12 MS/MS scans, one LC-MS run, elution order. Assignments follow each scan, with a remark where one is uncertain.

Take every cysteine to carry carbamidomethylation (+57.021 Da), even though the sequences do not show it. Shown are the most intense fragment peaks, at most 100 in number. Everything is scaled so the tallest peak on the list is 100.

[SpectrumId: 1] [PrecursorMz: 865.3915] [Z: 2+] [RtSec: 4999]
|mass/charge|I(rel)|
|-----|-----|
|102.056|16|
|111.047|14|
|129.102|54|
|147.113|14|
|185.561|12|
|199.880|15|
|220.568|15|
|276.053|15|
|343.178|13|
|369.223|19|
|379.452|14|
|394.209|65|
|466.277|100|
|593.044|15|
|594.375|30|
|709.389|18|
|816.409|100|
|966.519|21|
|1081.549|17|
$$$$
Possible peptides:
  [Gln->pyro-Glu]-QQS[Phospho]IEDKEDKPPPR, probability 0.90
Source protein: Protein PRRC2B (PRRC2B, Q5JSZ5)
Location: 478-491
Neutral mass: 1728.768 Da
Explained peaks: 102.056 [immonium E], 369.223 [y3], 466.277 [y4], 594.375 [y5], 709.389 [y6], 816.409 [precursor-H3PO4++], 966.519 [y8], 1081.549 [y9]

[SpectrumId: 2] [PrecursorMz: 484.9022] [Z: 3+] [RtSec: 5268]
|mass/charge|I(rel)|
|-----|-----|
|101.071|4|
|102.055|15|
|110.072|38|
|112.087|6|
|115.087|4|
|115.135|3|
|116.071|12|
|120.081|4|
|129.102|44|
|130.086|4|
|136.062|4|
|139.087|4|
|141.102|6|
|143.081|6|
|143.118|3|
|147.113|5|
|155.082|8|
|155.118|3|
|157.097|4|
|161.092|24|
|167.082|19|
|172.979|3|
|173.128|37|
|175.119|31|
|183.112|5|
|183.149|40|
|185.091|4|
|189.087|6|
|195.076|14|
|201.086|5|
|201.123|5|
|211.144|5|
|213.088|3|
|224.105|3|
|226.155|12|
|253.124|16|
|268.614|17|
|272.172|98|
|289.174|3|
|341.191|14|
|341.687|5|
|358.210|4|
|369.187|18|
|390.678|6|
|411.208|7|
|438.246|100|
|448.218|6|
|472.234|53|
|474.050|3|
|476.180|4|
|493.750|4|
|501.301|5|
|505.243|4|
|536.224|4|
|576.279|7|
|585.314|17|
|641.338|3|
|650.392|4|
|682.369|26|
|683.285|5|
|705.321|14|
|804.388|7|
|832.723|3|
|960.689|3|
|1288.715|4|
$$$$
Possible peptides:
  KTQM[Oxidation]AEVLPS[Phospho]PR, probability 0.99
Source protein: DNA topoisomerase 2-alpha (TOP2A, P11388)
Location: 1204-1215
Neutral mass: 1451.685 Da
Explained peaks: 101.071 [immonium Q], 102.055 [immonium E], 112.087 [immonium R-NH3], 175.119 [y1], 253.124 [b4++], 268.614 [y4++], 272.172 [y2], 341.191 [y3-H3PO4], 358.210 [b3], 438.246 [y4-H3PO4], 476.180 [QM[Oxidation]AE internal], 505.243 [b4], 536.224 [y4], 576.279 [b5], 650.392 [y6-H3PO4], 705.321 [b6], 804.388 [b7]

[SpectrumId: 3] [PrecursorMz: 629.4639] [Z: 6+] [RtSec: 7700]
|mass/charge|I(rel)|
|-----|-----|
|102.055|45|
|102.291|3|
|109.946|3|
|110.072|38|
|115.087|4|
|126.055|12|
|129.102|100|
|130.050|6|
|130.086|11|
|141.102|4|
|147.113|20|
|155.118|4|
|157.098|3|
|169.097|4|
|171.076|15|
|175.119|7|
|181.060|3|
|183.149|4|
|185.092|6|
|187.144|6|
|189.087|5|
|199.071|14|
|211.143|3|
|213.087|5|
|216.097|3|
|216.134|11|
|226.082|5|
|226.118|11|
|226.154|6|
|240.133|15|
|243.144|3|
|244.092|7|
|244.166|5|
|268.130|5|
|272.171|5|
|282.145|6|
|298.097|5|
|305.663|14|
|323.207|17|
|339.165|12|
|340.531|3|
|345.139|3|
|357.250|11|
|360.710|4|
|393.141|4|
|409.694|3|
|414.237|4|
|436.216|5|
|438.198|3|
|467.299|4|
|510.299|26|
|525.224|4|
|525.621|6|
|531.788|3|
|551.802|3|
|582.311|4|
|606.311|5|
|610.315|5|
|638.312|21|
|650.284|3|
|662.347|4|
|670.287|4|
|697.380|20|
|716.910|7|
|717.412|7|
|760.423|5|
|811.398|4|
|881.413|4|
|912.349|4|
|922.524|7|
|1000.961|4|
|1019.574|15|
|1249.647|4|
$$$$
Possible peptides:
  ES[Phospho]EKSLENETLNKEEDCHSPTSKPPKPDQPLK, probability 0.45
  ESEKS[Phospho]LENETLNKEEDCHSPTSKPPKPDQPLK, probability 0.30
  ESEKSLENET[Phospho]LNKEEDCHSPTSKPPKPDQPLK, probability 0.10
The site of the modification is ambiguous.
Source protein: Eukaryotic translation initiation factor 4B (EIF4B, P23588)
Location: 441-472
Neutral mass: 3770.740 Da
Explained peaks, assuming the first: 102.055 [a1], 110.072 [immonium H], 129.102 [y1-H2O], 130.086 [y1-NH3], 147.113 [y1], 199.071 [b2-H3PO4], 323.207 [KPP internal], 340.531 [y9+++], 345.139 [NET internal], 357.250 [y3], 438.198 [PDQP internal], 467.299 [y4-H2O], 510.299 [y9++], 582.311 [y5-H2O], 606.311 [y16+++], 697.380 [y6], 716.910 [y13++], 717.412 [y13++ 13C], 760.423 [y14++], 811.398 [y21+++], 922.524 [y8], 1019.574 [y9]

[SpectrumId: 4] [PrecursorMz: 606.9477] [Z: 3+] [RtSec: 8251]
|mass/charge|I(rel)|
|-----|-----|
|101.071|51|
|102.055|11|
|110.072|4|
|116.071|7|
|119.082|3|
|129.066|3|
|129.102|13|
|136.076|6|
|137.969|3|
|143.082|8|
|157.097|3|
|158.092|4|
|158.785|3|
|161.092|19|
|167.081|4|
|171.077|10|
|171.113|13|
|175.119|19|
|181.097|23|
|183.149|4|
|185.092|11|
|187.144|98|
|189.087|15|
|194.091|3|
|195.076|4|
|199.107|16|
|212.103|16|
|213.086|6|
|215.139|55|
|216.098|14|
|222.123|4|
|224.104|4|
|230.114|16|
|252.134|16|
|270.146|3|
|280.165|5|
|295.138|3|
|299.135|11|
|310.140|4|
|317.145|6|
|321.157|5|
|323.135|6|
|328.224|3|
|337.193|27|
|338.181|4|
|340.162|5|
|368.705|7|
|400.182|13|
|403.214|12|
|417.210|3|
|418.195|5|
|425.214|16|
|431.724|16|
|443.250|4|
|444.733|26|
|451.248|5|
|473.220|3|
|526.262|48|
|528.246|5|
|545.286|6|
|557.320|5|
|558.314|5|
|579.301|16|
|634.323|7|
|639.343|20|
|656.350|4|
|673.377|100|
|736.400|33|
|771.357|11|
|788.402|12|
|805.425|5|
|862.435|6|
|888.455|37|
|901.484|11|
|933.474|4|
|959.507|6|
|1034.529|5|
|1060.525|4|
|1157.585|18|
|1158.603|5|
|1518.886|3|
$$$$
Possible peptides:
  TSQTQPTATS[Phospho]PLTSYR, probability 0.95
Source protein: RAS protein activator like-3 (RASAL3, Q86YV0)
Location: 9-24
Neutral mass: 1817.821 Da
Explained peaks: 101.071 [immonium Q], 136.076 [immonium Y], 158.092 [y1-NH3], 161.092 [a2], 171.077 [b2-H2O], 175.119 [y1], 189.087 [b2], 252.134 [PTA-H2O internal], 270.146 [PTA internal], 299.135 [b3-H2O], 317.145 [b3], 321.157 [y2-NH3], 338.181 [y2], 368.705 [y6++], 400.182 [b4-H2O], 403.214 [y7-H3PO4++], 418.195 [b4], 425.214 [y3], 526.262 [y4], 528.246 [b5-H2O], 639.343 [y5], 736.400 [y6], 805.425 [y7-H3PO4]

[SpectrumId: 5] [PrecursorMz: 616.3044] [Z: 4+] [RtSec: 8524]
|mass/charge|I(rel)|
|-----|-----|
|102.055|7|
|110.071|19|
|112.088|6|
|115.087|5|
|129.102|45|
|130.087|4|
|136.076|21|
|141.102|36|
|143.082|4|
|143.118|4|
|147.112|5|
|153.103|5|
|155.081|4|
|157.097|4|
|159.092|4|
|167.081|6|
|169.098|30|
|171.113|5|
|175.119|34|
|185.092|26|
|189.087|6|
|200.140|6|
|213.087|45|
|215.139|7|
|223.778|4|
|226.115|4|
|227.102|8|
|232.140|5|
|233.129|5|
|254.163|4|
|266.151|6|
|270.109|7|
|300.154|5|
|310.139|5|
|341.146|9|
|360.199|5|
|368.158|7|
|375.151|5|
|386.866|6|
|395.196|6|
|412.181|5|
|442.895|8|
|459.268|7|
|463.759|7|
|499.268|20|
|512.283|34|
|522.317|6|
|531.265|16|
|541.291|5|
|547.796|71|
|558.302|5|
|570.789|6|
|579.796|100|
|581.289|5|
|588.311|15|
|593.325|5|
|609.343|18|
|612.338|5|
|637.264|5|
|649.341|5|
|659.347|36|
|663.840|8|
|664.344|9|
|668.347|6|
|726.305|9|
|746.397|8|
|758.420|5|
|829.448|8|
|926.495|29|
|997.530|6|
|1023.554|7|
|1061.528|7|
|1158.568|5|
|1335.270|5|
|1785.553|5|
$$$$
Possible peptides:
  AKSELTLT[Phospho]PDPAPPM[Oxidation]AHSPLHR, probability 0.45
  AKS[Phospho]ELTLTPDPAPPM[Oxidation]AHSPLHR, probability 0.25
  AKSELT[Phospho]LTPDPAPPM[Oxidation]AHSPLHR, probability 0.20
The site of the modification is ambiguous.
Source protein: Sphingosine kinase 2 (SPHK2, Q9NRA0)
Location: 397-418
Neutral mass: 2461.188 Da
Explained peaks, assuming the first: 102.055 [immonium E], 110.071 [immonium H], 112.088 [immonium R-NH3], 175.119 [y1], 200.140 [b2], 266.151 [PAP internal], 310.139 [PDP internal], 386.866 [y10+++], 442.895 [y12+++], 499.268 [y9-CH4SO++], 522.317 [y4], 531.265 [y9++], 547.796 [y10-CH4SO++], 570.789 [y10-H2O++], 579.796 [y10++], 609.343 [y5], 612.338 [b6-H2O], 663.840 [y12++], 664.344 [y12++ 13C], 746.397 [y6], 997.530 [y9-CH4SO], 1061.528 [y9], 1158.568 [y10]

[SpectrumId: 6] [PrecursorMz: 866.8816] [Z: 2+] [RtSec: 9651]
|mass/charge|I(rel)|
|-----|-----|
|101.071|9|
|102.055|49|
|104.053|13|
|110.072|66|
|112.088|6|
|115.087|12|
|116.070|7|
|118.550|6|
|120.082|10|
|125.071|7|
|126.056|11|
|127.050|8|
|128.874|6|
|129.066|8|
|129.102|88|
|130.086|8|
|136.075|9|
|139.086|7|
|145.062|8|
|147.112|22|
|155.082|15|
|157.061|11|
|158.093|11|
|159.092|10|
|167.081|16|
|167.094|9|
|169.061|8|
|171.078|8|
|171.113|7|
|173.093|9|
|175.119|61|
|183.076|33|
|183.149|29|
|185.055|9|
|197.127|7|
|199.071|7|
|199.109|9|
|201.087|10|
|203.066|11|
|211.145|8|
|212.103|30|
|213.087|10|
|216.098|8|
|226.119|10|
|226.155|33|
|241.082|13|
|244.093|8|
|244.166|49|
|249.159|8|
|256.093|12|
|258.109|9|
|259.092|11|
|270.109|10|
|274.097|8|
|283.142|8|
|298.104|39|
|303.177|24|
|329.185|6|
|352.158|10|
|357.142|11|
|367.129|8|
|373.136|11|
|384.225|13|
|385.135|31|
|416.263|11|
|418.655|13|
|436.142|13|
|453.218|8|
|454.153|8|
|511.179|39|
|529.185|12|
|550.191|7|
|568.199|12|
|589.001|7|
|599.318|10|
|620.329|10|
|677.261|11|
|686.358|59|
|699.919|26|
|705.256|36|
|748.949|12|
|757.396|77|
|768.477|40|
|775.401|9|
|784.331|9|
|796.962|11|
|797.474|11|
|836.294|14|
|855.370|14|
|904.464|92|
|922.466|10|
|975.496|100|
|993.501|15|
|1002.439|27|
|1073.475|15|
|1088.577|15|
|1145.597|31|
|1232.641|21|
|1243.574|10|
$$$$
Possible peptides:
  EADSSGLAFASNS[Phospho]LQR, probability 0.85
  EADSSGLAFAS[Phospho]NSLQR, probability 0.10
The site of the modification is ambiguous.
Source protein: Partitioning defective 6 homolog alpha (PARD6A, Q9NPB6)
Location: 97-112
Neutral mass: 1731.749 Da
Explained peaks, assuming the first: 101.071 [immonium Q], 102.055 [a1], 112.088 [immonium R-NH3], 120.082 [immonium F], 127.050 [SG-H2O internal], 145.062 [SG internal], 158.093 [y1-NH3], 171.113 [GL internal], 173.093 [a2], 175.119 [y1], 183.076 [b2-H2O], 185.055 [DS-H2O internal], 201.087 [b2], 203.066 [DS internal], 298.104 [b3-H2O], 303.177 [y2], 385.135 [b4-H2O], 416.263 [y3], 529.185 [b6-H2O], 686.358 [y6-H3PO4], 757.396 [y7-H3PO4], 784.331 [y6], 855.370 [y7], 904.464 [y8-H3PO4], 975.496 [y9-H3PO4], 1002.439 [y8], 1073.475 [y9], 1088.577 [y10-H3PO4], 1145.597 [y11-H3PO4], 1232.641 [y12-H3PO4], 1243.574 [y11]

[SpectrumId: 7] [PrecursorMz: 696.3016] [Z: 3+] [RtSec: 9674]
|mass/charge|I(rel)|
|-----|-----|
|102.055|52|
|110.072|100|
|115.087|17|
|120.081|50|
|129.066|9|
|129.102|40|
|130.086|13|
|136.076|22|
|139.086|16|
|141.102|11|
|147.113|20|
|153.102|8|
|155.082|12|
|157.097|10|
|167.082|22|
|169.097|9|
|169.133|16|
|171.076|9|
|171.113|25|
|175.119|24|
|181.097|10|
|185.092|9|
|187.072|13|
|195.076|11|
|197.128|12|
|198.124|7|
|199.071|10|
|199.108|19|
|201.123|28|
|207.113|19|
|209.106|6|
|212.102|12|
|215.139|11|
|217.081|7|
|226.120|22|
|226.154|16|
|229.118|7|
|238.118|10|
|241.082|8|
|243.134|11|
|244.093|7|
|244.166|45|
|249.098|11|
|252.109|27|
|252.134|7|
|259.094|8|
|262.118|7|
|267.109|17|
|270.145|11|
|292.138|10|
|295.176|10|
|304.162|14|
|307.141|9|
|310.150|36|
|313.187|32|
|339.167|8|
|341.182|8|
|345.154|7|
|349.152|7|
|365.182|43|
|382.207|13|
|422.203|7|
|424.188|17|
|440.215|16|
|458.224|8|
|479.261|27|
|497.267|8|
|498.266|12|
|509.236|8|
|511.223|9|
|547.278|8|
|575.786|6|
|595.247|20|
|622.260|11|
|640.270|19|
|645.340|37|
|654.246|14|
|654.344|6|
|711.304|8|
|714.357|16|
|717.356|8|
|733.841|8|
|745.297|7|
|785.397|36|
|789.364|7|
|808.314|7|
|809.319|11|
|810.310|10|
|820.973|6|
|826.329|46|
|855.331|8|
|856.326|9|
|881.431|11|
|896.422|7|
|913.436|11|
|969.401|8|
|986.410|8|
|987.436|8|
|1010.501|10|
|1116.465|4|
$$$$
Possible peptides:
  TPASTPVSGT[Phospho]PQAS[Phospho]PMIER, probability 0.80
  TPASTPVS[Phospho]GTPQAS[Phospho]PMIER, probability 0.20
The site of the modification is ambiguous.
Source protein: BAR/IMD domain-containing adapter protein 2-like 1 (BAIAP2L1, Q9UHR4)
Location: 248-266
Neutral mass: 2085.883 Da
Explained peaks, assuming the first: 102.055 [immonium E], 171.113 [a2], 175.119 [y1], 181.097 [b2-H2O], 199.108 [b2], 252.134 [b3-H2O], 270.145 [b3], 304.162 [y2], 339.167 [b4-H2O], 440.215 [b5-H2O], 458.224 [b5], 645.340 [y5], 654.344 [b7], 714.357 [y6-H3PO4], 785.397 [y7-H3PO4], 881.431 [b10-H3PO4], 1010.501 [y9-H3PO4]

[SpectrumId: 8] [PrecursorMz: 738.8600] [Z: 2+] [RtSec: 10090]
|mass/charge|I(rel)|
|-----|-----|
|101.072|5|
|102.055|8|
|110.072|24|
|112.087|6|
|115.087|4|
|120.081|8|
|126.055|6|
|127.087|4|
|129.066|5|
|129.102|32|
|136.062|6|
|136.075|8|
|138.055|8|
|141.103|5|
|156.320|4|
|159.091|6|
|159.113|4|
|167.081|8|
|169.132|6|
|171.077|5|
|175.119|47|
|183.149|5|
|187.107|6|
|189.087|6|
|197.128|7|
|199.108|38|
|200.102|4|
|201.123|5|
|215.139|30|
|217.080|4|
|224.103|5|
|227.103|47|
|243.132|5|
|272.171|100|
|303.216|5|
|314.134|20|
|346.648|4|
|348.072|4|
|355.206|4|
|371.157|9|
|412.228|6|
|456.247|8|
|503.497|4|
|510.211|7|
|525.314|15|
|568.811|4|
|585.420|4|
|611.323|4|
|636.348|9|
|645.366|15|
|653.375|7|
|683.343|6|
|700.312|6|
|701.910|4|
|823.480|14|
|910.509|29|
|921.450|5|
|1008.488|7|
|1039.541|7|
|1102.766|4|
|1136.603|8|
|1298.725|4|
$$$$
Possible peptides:
  ELPESGIQLGT[Phospho]PR, probability 0.99
Source protein: Translation initiation factor eIF2B subunit delta (EIF2B4, Q9UI10)
Location: 76-88
Neutral mass: 1475.705 Da
Explained peaks: 101.072 [immonium Q], 102.055 [a1], 112.087 [immonium R-NH3], 175.119 [y1], 189.087 [ES-CO internal], 199.108 [PE-CO internal], 215.139 [a2], 217.080 [ES internal], 227.103 [PE internal], 243.132 [b2], 272.171 [y2], 314.134 [PES internal], 355.206 [y3-H3PO4], 371.157 [PESG internal], 412.228 [y4-H3PO4], 510.211 [y4], 525.314 [y5-H3PO4], 568.811 [y11-H3PO4++], 653.375 [y6-H3PO4], 823.480 [y8-H3PO4], 910.509 [y9-H3PO4], 921.450 [y8], 1008.488 [y9], 1039.541 [y10-H3PO4], 1136.603 [y11-H3PO4]

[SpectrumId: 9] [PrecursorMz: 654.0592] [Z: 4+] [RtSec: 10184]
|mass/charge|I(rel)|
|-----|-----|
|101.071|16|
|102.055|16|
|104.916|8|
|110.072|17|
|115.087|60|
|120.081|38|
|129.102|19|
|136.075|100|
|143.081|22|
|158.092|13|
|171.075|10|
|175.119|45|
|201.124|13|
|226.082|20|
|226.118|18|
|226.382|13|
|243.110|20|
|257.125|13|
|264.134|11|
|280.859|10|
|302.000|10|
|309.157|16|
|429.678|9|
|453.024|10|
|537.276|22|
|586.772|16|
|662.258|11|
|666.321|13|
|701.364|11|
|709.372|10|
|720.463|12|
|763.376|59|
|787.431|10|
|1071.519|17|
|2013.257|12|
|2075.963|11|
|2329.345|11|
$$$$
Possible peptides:
  AANQVEETLHTHLPQT[Phospho]PETNFR, probability 0.85
Source protein: Zinc finger MYM-type protein 4 (ZMYM4, Q5VZL5)
Location: 202-223
Neutral mass: 2612.208 Da
Explained peaks: 101.071 [immonium Q], 102.055 [immonium E], 110.072 [immonium H], 115.087 [a2], 120.081 [immonium F], 143.081 [b2], 158.092 [y1-NH3], 175.119 [y1], 226.118 [PQ internal], 243.110 [NQ internal], 257.125 [b3], 537.276 [y4], 666.321 [y5], 763.376 [y6], 1071.519 [y9-H3PO4]

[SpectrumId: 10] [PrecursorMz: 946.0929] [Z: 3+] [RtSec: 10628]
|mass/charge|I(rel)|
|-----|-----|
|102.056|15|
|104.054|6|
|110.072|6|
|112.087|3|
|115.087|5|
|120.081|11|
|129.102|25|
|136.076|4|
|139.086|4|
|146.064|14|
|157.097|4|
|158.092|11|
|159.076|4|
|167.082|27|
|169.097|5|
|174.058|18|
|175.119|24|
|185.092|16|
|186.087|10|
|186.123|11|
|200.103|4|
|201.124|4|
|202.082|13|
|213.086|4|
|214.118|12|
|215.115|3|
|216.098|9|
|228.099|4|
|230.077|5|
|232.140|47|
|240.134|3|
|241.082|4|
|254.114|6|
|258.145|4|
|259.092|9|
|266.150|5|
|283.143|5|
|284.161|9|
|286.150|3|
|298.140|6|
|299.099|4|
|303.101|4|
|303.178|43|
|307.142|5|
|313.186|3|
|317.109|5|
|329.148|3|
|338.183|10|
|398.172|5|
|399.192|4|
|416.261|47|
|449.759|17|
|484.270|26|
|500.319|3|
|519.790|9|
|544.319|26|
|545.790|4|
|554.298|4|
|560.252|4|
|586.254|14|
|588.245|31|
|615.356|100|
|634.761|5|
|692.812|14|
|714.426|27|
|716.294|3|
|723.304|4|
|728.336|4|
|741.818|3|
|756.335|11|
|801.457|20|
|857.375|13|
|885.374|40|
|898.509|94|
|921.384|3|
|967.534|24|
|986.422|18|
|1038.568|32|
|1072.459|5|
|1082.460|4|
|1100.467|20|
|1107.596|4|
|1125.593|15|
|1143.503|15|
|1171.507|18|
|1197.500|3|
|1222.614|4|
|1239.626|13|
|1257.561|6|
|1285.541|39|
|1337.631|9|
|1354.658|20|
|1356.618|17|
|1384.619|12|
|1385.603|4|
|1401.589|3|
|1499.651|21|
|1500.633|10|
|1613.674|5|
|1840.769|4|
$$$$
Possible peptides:
  [Acetyl]-MEERPAETNANVDNSAS[Phospho]PSVAQLAGR, probability 0.99
Source protein: CapZ-interacting protein (RCSD1, Q6JBY9)
Location: 1-26
Neutral mass: 2835.257 Da
Explained peaks: 102.056 [immonium E], 104.054 [immonium M], 112.087 [immonium R-NH3], 146.064 [a1], 157.097 [PS-CO internal], 158.092 [y1-NH3], 159.076 [SA internal], 167.082 [PS-H2O internal], 169.097 [PA internal], 174.058 [b1], 175.119 [y1], 185.092 [PS internal], 186.087 [NA internal], 186.123 [NV-CO internal], 200.103 [AQ internal], 202.082 [NS internal], 214.118 [NV internal], 215.115 [y2-NH3], 216.098 [TN internal], 230.077 [DN internal], 232.140 [y2], 240.134 [SVA-H2O internal], 241.082 [EE-H2O internal], 258.145 [SVA internal], 259.092 [EE internal], 266.150 [PSV-H2O internal], 284.161 [PSV internal], 286.150 [y3-NH3], 298.140 [PAE internal], 299.099 [DNS-H2O internal], 303.101 [b2], 303.178 [y3], 313.186 [AQL internal], 317.109 [DNS internal], 329.148 [NVD internal], 416.261 [y4], 449.759 [y9++], 484.270 [y10-H3PO4++], 519.790 [y11-H3PO4++], 544.319 [y5], 560.252 [a4], 586.254 [b10++], 588.245 [b4], 615.356 [y6], 634.761 [b11-NH3++], 692.812 [b12++], 714.426 [y7], 728.336 [a6], 741.818 [b13-NH3++], 756.335 [b6], 801.457 [y8], 885.374 [b7], 898.509 [y9], 967.534 [y10-H3PO4], 986.422 [b8], 1038.568 [y11-H3PO4], 1082.460 [b9-H2O], 1100.467 [b9], 1125.593 [y12-H3PO4], 1143.503 [a10], 1171.507 [b10], 1285.541 [b11], 1337.631 [y13], 1356.618 [a12], 1384.619 [b12], 1499.651 [b13], 1613.674 [b14], 1840.769 [b17-H3PO4]

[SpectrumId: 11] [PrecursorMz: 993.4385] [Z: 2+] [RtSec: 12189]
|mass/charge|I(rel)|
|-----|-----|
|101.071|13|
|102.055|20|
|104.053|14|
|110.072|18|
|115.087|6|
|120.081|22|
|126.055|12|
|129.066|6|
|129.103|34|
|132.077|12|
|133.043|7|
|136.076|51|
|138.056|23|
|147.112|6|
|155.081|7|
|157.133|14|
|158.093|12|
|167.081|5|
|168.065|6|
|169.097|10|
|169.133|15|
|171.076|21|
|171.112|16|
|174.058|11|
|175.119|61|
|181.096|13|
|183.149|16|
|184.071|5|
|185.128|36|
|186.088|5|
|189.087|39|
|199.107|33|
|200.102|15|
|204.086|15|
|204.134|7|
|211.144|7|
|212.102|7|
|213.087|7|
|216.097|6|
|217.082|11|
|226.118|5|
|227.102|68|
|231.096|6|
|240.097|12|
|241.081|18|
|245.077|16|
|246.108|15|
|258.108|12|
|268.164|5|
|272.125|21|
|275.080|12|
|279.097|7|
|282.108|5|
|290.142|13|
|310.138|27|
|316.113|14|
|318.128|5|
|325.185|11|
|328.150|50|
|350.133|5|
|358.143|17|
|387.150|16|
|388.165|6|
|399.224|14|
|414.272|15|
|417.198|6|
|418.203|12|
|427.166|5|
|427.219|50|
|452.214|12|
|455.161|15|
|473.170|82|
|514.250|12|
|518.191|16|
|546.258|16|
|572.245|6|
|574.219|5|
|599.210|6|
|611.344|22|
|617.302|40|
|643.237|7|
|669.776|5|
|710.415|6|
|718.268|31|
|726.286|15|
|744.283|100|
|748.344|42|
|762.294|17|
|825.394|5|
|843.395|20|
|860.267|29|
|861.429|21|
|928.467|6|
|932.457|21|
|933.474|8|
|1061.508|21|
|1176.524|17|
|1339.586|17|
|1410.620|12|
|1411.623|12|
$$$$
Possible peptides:
  LAVPTEVSTEVPEMDTST[Phospho], probability 0.75
  LAVPTEVSTEVPEMDTS[Phospho]T, probability 0.10
The site of the modification is ambiguous.
Source protein: Zinc finger protein 593 (ZNF593, O00488)
Location: 117-134
Neutral mass: 1984.862 Da
Explained peaks, assuming the first: 102.055 [y1-H3PO4], 104.053 [immonium M], 157.133 [a2], 185.128 [b2], 189.087 [y2-H3PO4], 611.344 [b6], 710.415 [b7], 762.294 [y7-H3PO4], 860.267 [y7]

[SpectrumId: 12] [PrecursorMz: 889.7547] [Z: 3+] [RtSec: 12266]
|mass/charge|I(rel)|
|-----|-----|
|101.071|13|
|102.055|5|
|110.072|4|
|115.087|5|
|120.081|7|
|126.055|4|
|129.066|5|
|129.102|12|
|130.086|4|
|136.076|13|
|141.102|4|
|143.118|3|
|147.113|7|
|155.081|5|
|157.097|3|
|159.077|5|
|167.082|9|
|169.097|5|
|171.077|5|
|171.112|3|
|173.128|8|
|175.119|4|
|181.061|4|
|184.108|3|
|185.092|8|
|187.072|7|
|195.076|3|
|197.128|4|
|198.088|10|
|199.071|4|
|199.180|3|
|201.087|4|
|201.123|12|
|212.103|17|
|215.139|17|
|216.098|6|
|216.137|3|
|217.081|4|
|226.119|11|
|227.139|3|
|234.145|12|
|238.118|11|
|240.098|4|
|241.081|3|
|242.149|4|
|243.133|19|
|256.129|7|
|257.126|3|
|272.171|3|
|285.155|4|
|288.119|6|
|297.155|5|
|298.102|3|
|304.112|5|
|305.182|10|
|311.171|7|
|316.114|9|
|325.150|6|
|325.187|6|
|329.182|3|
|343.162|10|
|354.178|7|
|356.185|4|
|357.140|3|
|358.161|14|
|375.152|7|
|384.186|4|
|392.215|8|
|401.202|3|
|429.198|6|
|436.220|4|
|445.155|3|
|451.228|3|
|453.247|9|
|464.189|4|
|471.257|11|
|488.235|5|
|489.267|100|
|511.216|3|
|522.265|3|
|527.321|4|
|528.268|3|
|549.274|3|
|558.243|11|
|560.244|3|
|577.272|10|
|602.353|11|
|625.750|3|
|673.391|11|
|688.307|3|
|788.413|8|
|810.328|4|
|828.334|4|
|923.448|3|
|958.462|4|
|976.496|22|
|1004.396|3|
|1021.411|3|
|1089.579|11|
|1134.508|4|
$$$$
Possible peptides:
  LEDAESSNPNLQS[Phospho]LLSTDALPSASK, probability 0.50
  LEDAESS[Phospho]NPNLQSLLSTDALPSASK, probability 0.30
  LEDAES[Phospho]SNPNLQSLLSTDALPSASK, probability 0.15
The site of the modification is ambiguous.
Source protein: Histone chaperone ASF1A (ASF1A, Q9Y294)
Location: 160-184
Neutral mass: 2666.242 Da
Explained peaks, assuming the first: 101.071 [immonium Q], 102.055 [immonium E], 129.102 [y1-H2O], 130.086 [y1-NH3], 147.113 [y1], 215.139 [a2], 216.137 [y2-H2O], 234.145 [y2], 238.118 [PSA-H2O internal], 243.133 [b2], 256.129 [PSA internal], 288.119 [AES internal], 298.102 [EDA-H2O internal], 304.112 [ESS internal], 305.182 [y3], 316.114 [EDA internal], 325.187 [PNL internal], 343.162 [PSAS internal], 358.161 [b3], 375.152 [AESS internal], 392.215 [y4], 401.202 [a4], 429.198 [b4], 445.155 [EDAE internal], 453.247 [PNLQ internal], 471.257 [y5-H2O], 489.267 [y5], 558.243 [b5], 602.353 [y6], 673.391 [y7], 788.413 [y8], 828.334 [b8-H2O], 976.496 [y10], 1089.579 [y11]

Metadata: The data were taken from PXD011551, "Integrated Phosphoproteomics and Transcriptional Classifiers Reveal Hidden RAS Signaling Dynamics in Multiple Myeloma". The sample material stems from Homo sapiens. Phosphoproteomics of human multiple myeloma cell lines to study RAS-related signaling. Here two lines, MM.1S and AMO-1, are profiled in three biological replicates each, label-free. The sample: health: multiple myeloma; strain: MM.1S; extract: phosphopeptide enrichment (Fe3+-IMAC). The peptides result from digestion with trypsin. Acquisition: HCD on Q Exactive Plus.